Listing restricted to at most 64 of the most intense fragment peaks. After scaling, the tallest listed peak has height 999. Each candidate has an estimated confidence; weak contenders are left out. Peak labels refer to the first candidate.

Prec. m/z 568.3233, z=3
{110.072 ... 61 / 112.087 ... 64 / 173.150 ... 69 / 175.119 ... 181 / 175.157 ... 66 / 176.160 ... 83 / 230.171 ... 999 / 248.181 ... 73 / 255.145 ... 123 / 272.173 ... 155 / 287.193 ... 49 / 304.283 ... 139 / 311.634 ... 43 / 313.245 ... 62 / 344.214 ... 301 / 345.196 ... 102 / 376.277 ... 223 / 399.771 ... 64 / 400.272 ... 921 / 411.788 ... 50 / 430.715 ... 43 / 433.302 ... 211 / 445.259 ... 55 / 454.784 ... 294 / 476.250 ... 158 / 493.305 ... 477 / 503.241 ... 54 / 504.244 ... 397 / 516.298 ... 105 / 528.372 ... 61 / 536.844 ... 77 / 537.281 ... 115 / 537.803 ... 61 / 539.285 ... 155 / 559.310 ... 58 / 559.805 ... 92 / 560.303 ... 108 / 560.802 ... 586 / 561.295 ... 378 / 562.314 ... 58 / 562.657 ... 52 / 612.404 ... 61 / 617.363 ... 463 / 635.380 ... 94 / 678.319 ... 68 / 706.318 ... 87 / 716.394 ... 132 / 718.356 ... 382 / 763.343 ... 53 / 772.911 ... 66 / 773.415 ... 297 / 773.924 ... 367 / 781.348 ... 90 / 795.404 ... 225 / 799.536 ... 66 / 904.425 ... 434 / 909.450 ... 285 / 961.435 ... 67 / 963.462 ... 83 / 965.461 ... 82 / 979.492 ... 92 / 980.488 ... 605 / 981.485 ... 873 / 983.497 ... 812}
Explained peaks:
y1	175.119
y2	272.173
y5	799.536
y5^2	400.272
y7^2	493.305
b1	287.193
b3	445.259
b4	516.298
b6	718.356
b8	904.425
b9	961.435
b11^2	716.394
y2-17	255.145
y3-17	612.404
p-18^3	562.314
internal GLK[+229.1629]	528.372
immonium R-17	112.087
tag ion	230.171
Match: [+229.1629]-GTGASDADGLK[+229.1629]PR 0.98
PTMs: a TMT 6/10/11-plex tag on the N-terminus and a TMT 6/10/11-plex tag on K11
Chemical formula: C66[13C]8H125N19[15N]2O24
Mass error: +3.8 ppm
Intensity explained: 33%
Cleavages seen: 8 of 12
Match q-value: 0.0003
Measured neutral mass: 1701.948 Da
Residues the ladder does not order: T2-G3, S5-D6, A7-D8, L10-K11

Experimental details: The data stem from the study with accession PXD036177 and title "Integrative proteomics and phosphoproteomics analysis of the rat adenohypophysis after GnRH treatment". Species sampled: Rattus norvegicus. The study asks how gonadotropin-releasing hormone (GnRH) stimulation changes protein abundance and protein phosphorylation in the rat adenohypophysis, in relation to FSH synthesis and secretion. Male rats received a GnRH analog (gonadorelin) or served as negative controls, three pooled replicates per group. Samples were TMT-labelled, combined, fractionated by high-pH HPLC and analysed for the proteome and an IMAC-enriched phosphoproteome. Sample details: material: adenohypophysis; multiplexed conditions: negative control and GnRH (gonadorelin) treated. Protease for the digest: trypsin. Fragmentation: HCD; instrument: Q Exactive HF.